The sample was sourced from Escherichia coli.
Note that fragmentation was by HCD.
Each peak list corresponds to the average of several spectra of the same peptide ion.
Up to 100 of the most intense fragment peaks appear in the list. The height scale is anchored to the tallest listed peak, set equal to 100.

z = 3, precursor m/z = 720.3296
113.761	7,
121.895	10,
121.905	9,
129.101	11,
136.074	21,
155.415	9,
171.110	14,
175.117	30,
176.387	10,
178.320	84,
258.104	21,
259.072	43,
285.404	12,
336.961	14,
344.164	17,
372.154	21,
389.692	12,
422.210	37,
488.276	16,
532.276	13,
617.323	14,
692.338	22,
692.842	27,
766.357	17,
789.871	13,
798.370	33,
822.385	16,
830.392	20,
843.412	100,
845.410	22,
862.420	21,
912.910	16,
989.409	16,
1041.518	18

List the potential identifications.
Q[-17.0265]M[+15.9949]LQEM[+15.9949]GREPTPEELAER 0.99

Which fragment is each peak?
843.412 → y7
259.072 → b2
422.210 → y7^2+
175.117 → y1
692.842 → y12^2+ isotope
692.338 → y12^2+
258.104 → int QE
372.154 → b3
1041.518 → y9
344.164 → a3
989.409 → b8
488.276 → y4
617.323 → y5

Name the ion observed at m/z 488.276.
The peak at m/z 488.276 is assigned to y4, which represents the last 4 residues (LAER), charge 1+.